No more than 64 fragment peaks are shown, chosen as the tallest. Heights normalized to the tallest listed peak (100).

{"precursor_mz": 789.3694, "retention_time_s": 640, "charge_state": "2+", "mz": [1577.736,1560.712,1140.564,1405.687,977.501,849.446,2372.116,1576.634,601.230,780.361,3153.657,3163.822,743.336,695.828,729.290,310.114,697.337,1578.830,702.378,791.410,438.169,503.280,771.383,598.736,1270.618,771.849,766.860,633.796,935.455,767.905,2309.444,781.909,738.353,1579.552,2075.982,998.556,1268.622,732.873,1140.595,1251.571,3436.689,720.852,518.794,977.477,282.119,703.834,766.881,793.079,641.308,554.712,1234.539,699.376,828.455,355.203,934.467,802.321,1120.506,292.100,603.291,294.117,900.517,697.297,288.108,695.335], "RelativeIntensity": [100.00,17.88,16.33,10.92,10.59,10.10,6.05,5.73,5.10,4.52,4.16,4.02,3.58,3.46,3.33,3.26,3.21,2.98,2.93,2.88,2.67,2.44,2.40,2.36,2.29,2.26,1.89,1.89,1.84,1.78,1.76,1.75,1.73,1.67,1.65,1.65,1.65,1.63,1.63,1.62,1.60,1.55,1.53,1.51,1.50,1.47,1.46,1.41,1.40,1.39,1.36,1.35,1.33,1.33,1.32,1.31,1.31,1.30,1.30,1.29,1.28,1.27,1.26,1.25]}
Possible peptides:
- (cam)-DHQYQFLEDAVR 55%
- D(cam)HQYQFLEDAVR 30%
- DH(cam)QYQFLEDAVR 5%
Organism: Mus musculus; Precursor neutral mass: 1576.724 Da
Fragment assignments, assuming the first: a2 (282.119); b2-H2O (292.100); b2 (310.114); b3 (438.169); b4 (601.230); y6 (702.378); b5 (729.290); parent-H2O^2 (780.361); y7 (849.446); y8 (977.501); y9 (1140.564); y10 (1268.622); y11 (1405.687); parent (1577.736)

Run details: The sample was taken from Mus musculus. The study asks how loss of LRRC23, a protein needed to stabilise the sperm axoneme, changes the sperm proteome. Whole sperm from Lrrc23 wild-type and knockout mice were compared by label-free proteomics, one run per genotype. Digest: trypsin. The data come from timsTOF Pro.